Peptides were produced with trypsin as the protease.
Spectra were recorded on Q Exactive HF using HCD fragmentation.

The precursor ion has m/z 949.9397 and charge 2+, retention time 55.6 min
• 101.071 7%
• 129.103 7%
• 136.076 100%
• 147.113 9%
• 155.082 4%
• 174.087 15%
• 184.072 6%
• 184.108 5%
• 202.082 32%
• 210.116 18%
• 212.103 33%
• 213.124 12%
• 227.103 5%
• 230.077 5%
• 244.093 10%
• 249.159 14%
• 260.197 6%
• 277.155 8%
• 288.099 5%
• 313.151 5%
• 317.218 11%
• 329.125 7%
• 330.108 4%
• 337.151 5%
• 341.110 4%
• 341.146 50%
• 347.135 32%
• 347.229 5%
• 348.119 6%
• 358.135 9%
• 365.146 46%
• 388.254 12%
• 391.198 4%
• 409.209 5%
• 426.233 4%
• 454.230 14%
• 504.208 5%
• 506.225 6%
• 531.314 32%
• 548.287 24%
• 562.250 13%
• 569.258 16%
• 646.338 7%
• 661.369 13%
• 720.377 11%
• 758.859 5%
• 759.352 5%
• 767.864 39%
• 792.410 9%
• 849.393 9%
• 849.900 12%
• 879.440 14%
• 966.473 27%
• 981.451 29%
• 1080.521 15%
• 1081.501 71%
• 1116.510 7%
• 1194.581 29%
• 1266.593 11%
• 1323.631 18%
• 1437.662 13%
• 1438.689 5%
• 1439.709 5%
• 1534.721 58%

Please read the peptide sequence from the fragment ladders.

Given a precursor m/z of 949.9397 and a charge of 2+, the neutral mass equals 1897.865 Da.

Take water plus a proton (19.018) as the start and read the y series from the C-terminus:
y1 147.113: +128.095 = K
y2 260.197: +113.084 = L/I
y3 317.218: +57.021 = G
y4 388.254: +71.036 = A
y5 548.287: +160.033 = C(+57.02)
y6 661.369: +113.082 = L/I
y7 792.410: +131.041 = M
y8 879.440: +87.030 = S
y9 966.473: +87.033 = S
y10 1081.501: +115.028 = D
y11 1194.581: +113.080 = L/I
y12 1323.631: +129.050 = E
y13 1437.662: +114.031 = N
y14 1534.721: +97.059 = P
The last y ion falls 364.15 short of MH+, which corresponds to an unread stretch

b ladder, read from the N-terminal end, beginning with a proton (1.007):
b2 202.082: +201.075 = a gap that fits N + S (order open)
b3 365.146: +163.064 = Y

These steps get as far as [201.075 Da]YPNELDSSMLC[Carbamidomethyl]AGLK, leaving the gaps open. L is written for L/I.

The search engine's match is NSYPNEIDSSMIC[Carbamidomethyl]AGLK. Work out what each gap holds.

- NS: calculated 201.075, observed 201.075
Peptide mass: 1897.855 Da (calculated).

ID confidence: secure, 99%
Peak annotations: y_1-18 (129.103) | imm. Y (136.076) | y_1 (147.113) | a_2 (174.087) | b_2-18 (184.072) | internal-PN-28 (184.108) | b_2 (202.082) | internal-PN (212.103) | internal-NE (244.093) | y_2 (260.197) | y_3 (317.218) | a_3 (337.151) | internal-PNE (341.146) | b_3-18 (347.135) | b_3-17 (348.119) | b_3 (365.146) | y_4 (388.254) | internal-PNEI (454.230) | internal-YPNE (504.208) | y_5 (548.287) | internal-PNEID (569.258) | y_6 (661.369) | y_14-18^2 (758.859) | y_14-17^2 (759.352) | y_14^2 (767.864) | y_7 (792.410) | y_15^2 (849.393) | y_15^2 iso1 (849.900) | y_8 (879.440) | y_9 (966.473) | y_10 (1081.501) | y_11 (1194.581) | y_12 (1323.631) | y_13 (1437.662) | y_14 (1534.721)